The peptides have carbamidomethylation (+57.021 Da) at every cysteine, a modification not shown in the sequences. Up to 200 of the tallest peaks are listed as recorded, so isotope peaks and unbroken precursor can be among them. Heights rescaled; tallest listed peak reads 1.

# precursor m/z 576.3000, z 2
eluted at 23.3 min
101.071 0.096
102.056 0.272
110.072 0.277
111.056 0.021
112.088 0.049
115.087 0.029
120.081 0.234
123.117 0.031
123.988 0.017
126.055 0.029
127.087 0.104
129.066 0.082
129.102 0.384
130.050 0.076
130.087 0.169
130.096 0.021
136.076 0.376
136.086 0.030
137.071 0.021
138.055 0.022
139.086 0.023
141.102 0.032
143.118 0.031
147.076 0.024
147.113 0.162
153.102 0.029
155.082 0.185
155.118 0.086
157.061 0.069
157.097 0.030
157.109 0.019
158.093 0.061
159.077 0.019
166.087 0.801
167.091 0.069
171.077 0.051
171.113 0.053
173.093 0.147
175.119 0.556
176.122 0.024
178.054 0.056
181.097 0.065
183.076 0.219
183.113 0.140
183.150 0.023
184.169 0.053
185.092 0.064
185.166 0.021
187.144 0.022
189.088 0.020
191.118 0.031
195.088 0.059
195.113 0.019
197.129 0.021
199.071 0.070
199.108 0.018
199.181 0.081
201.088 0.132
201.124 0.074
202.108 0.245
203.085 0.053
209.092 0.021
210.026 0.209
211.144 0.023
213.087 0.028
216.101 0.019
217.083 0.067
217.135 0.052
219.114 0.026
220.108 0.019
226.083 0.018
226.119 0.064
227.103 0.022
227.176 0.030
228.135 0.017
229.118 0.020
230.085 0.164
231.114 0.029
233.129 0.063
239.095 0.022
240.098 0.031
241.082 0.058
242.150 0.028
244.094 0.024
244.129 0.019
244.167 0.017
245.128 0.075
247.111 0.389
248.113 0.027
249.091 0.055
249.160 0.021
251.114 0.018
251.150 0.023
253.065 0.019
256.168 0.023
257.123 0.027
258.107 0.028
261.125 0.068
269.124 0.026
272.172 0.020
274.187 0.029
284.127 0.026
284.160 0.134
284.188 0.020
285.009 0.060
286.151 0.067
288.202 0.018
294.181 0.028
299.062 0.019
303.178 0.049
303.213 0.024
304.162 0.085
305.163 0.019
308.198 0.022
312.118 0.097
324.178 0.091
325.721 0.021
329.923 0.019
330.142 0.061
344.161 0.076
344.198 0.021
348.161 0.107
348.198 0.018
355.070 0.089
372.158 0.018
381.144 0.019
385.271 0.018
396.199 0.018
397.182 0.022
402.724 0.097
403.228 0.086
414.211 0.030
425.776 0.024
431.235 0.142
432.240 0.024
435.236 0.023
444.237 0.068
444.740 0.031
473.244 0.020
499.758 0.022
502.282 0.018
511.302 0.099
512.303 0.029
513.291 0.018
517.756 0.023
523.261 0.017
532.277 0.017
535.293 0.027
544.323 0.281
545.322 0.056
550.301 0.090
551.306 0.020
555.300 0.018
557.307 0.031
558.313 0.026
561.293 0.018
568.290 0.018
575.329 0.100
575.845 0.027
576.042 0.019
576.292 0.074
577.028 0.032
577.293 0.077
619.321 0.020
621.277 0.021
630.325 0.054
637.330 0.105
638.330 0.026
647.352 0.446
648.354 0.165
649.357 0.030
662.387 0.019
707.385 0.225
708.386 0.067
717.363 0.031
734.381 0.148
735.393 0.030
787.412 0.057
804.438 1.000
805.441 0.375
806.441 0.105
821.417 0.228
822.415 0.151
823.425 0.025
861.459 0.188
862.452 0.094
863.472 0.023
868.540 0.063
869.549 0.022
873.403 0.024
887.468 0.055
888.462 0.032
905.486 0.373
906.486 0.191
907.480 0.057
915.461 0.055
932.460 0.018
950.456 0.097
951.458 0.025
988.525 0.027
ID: VM(ox)TPYLQQR
Est. probability: 99%
Next best: none close
Theoretical neutral mass: 1150.5805 Da; Precursor error: +4.3 ppm; Bond coverage: 7 of 8; From protein: Membrane progestin receptor epsilon (PAQR9, Q6ZVX9); Precursor neutral mass: 1150.585 Da; Residues whose order the peaks leave open: V1-M2
Peak assignments:
101.07,immonium Q
112.09,immonium R-NH3
136.08,immonium Y
157.11,y1-H2O
158.09,y1-NH3
175.12,y1
176.12,y1 M+1
183.11,b2-CH4SO
219.11,a2
247.11,b2
248.11,b2 M+1
284.16,b3-CH4SO
286.15,y2-NH3
303.18,y2
348.16,b3
402.72,y6++
403.23,y6++ M+1
414.21,y3-NH3
431.24,y3
432.24,y3 M+1
444.24,y7-H2O++
444.74,y7-H2O++ M+1
517.76,y8-H2O++
544.32,y4
545.32,y4 M+1
630.33,internal-PYLQQ
707.39,y5
708.39,y5 M+1
787.41,y6-NH3
804.44,y6
805.44,y6 M+1
806.44,y6 M+2
887.47,y7-H2O
905.49,y7
906.49,y7 M+1
988.53,y8-CH4SO

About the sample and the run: Material from Homo sapiens was analysed. The sample: material: ejaculated spermatozoa. Digestion was done with trypsin. Fragmentation used: HCD.